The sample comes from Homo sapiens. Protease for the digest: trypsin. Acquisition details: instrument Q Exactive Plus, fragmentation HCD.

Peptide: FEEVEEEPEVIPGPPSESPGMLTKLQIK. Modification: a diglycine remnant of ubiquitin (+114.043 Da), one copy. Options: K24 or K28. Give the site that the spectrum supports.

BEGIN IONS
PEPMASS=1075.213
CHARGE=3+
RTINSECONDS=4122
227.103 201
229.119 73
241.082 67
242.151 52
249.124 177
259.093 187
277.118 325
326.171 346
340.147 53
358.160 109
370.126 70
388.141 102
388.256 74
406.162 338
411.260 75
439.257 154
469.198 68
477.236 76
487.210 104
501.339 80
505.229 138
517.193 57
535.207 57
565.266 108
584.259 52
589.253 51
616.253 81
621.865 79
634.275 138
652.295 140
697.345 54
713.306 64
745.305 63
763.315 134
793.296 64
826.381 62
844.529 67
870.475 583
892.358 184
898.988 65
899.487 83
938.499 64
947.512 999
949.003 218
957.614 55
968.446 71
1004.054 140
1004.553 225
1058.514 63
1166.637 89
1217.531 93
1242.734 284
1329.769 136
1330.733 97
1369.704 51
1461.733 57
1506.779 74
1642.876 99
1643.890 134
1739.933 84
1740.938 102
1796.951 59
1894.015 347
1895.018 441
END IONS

The residue carrying it is K24: FEEVEEEPEVIPGPPSESPGMLTK(gg)LQIK. Ion(s) y3 at 388.256 and y4 at 501.339: match for K24, no match for K28.

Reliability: secure, 99%
Peak annotations: 388.256 y3, 501.339 y4, 844.529 y6, 957.614 y7, 1242.734 y10, 621.865 y10++, 1329.769 y11, 1642.876 y14, 1739.933 y15, 870.475 y15++, 1796.951 y16, 898.988 y16++, 1894.015 y17, 947.512 y17++, 1004.054 y18++, 1166.637 y21++, 277.118 b2, 406.162 b3, 505.229 b4, 634.275 b5, 763.315 b6, 892.358 b7, 1217.531 b10, 938.499 y17-H2O++, 616.253 b5-H2O, 745.305 b6-H2O, 249.124 a2, 477.236 a4, 227.103 int(EP), 229.119 int(EV), 241.082 int(EE-H2O), 242.151 int(LQ), 259.093 int(EE), 326.171 int(PEV), 358.160 int(EEV), 439.257 int(PEVI), 565.266 int(PGPPSE), 899.487 y16++ iso1, 1004.553 y18++ iso1, 1643.890 y14 iso1, 1740.938 y15 iso1, 1895.018 y17 iso1